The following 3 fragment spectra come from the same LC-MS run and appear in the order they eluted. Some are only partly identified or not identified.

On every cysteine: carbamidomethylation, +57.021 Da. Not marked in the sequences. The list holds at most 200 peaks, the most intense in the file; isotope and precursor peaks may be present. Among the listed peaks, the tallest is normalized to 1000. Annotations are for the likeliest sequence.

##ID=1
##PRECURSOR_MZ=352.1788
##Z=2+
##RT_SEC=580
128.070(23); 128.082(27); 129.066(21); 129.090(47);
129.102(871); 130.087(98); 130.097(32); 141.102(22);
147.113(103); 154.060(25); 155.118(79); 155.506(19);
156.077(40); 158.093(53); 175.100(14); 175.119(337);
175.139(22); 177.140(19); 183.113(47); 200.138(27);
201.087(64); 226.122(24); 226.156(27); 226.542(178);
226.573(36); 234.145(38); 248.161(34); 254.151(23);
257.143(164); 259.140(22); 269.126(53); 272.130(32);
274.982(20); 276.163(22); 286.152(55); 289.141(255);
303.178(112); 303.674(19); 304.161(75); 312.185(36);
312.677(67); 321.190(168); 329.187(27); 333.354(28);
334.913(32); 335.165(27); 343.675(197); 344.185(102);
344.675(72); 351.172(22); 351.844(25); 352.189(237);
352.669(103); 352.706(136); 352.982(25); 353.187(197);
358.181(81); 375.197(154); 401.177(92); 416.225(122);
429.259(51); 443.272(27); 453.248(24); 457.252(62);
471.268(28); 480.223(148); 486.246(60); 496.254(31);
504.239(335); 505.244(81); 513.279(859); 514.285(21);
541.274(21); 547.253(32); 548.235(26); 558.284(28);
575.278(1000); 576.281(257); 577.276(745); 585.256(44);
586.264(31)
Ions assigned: -
Putative peptide: unknown

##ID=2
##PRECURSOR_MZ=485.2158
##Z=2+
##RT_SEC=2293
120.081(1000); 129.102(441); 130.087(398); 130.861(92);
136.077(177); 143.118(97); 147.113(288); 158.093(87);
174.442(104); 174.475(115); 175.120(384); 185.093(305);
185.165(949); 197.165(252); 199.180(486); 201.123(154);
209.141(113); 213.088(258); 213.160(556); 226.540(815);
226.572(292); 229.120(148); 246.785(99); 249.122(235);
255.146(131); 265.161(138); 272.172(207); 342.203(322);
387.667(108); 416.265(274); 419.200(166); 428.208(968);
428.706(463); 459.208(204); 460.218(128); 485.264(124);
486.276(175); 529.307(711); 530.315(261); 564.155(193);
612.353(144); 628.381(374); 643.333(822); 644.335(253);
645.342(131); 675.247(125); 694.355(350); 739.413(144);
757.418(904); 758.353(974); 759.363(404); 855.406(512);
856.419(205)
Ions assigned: -
Putative peptide: none found

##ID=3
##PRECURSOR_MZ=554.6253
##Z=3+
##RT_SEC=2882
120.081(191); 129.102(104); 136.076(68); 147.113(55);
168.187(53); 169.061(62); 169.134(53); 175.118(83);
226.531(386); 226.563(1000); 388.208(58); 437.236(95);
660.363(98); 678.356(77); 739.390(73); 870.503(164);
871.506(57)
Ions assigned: 175.118 y1 | 388.208 y7(2+) | 129.102 b2(2+) | 136.076 immonium Y
Putative peptide: KKQPQYNTVDDAVR
Match probability: 55%
Competing matches: GQPGTHDVPLGSDILR - 15%

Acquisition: Sample source (organism): Fomitopsis pinicola. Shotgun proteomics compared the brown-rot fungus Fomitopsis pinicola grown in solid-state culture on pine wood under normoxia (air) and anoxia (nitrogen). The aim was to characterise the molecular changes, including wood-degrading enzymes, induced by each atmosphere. Proteolysis was carried out with trypsin. The peptides were measured on Orbitrap Exploris 480.